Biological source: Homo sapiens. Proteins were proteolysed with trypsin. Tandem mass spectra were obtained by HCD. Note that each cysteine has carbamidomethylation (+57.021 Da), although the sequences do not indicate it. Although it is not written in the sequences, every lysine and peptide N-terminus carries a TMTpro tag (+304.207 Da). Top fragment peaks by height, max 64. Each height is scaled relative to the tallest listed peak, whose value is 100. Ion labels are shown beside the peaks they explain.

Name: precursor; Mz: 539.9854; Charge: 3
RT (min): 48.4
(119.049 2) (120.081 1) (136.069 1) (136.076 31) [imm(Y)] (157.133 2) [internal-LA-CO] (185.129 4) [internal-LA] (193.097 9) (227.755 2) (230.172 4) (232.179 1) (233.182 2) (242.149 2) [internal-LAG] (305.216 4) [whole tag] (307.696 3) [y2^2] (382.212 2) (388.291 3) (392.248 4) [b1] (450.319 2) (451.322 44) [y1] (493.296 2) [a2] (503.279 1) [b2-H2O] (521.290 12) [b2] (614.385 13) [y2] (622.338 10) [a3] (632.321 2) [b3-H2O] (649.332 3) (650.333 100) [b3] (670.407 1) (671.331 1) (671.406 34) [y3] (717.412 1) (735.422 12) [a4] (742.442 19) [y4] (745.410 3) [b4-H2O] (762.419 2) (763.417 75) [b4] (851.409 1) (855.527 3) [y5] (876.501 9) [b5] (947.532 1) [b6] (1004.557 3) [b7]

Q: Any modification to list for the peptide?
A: No, there is none to report.

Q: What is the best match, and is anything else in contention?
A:
#1 SEEILAGYK, probability 99%